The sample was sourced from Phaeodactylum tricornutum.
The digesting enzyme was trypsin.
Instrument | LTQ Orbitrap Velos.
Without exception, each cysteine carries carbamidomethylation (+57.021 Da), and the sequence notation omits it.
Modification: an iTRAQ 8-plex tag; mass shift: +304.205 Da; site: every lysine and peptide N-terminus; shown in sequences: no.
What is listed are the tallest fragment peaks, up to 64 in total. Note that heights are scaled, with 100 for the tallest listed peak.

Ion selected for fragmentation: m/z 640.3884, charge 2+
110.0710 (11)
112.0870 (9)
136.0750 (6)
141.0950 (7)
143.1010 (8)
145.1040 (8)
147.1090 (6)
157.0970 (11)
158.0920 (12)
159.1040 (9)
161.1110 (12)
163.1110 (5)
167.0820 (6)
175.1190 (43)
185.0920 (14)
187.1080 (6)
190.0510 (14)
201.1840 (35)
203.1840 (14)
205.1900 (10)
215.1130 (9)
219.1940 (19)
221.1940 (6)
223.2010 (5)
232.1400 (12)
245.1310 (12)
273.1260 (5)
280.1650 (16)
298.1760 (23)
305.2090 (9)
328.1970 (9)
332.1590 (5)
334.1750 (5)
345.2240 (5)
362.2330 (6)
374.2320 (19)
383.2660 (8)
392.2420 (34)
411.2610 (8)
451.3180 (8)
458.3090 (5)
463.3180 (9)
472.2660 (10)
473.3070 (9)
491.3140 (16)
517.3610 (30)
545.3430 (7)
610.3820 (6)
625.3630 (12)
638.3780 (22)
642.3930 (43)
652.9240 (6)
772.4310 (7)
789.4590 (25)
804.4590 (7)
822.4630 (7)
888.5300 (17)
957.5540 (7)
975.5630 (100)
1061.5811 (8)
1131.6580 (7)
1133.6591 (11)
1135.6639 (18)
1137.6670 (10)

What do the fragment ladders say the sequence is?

Precursor neutral mass is 1278.762 Da (m/z 640.3884, charge state 2+).

Stepping through the y ions from the C-terminus, beginning from water plus a proton (19.018):
y1 175.1190: +156.1012 = R
y2 232.1400: +57.0210 = G
y3 345.2240: +113.0840 = L/I
y4 458.3090: +113.0850 = L/I
y5 545.3430: +87.0340 = S
y6 642.3930: +97.0500 = P
y7 789.4590: +147.0660 = F
y8 888.5300: +99.0710 = V
From the last y ion to the whole peptide (MH+): 391.24 = S with the terminal +304.21

The b series is read from the N-terminus and starts from a proton (1.007):
b1 392.2420: +391.2347 = S with the terminal +304.21
b2 491.3140: +99.0720 = V
b3 638.3780: +147.0640 = F
b5 822.4630: +184.0850 = a mass that would fit P + S

The matching sequence is SVFPSLIGR, which has a calculated mass of 1278.760 Da. The ladders do not distinguish L from I.

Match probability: 99%
Peak annotations: {"112.09": "imm. R-NH3", "158.09": "y1-NH3", "175.12": "y1", "215.11": "y2-NH3", "232.14": "y2", "280.17": "int. PSL-H2O", "298.18": "int. PSL", "328.20": "y3-NH3", "332.16": "int. FPS", "345.22": "y3", "392.24": "b1", "411.26": "int. PSLI", "458.31": "y4", "463.32": "a2", "473.31": "b2-H2O", "491.31": "b2", "545.34": "y5", "610.38": "a3", "625.36": "y6-NH3", "638.38": "b3", "642.39": "y6", "772.43": "y7-NH3", "789.46": "y7", "804.46": "b5-H2O", "822.46": "b5", "888.53": "y8"}